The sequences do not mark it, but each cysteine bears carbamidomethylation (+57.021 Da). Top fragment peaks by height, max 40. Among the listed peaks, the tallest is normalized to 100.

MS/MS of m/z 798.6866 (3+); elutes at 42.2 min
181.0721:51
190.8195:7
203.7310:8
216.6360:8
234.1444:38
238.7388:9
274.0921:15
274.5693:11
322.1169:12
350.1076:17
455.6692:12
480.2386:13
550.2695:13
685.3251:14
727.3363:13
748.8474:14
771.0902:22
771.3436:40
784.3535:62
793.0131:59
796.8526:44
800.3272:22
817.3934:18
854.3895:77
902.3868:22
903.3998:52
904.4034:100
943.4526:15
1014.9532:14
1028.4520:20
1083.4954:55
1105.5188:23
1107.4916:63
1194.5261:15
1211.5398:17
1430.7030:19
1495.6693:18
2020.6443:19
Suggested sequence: [Carbamyl]-HGESGSMAVFHQTQGPSYSESK
Estimated probability: 90%
Also possible: none
Calculated mass: 2393.0342 Da
Mass error: +1.6 ppm
Protein: Poliovirus receptor (PVR, P15151)
Species: Homo sapiens
Neutral mass: 2393.038 Da
Order not fixed by the main ion series: G2-V9, F10-Q12, T13-Q14, G15-E20, S21-K22
Explained peaks:
854.39	y8
1107.49	y21^2+
793.01	precursor-NH3^3+
1083.50	y10
181.07	b1
234.14	y2
1495.67	y13
1194.53	y11-NH3

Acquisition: Species sampled: Homo sapiens. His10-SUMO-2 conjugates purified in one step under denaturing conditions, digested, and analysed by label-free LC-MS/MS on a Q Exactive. Recorded for this sample: strain: U2OS; treatment: untreated; time: 0 h; extract: His10-SUMO-2 conjugate purification (denaturing). The protease here was trypsin. Fragment ions were generated by HCD.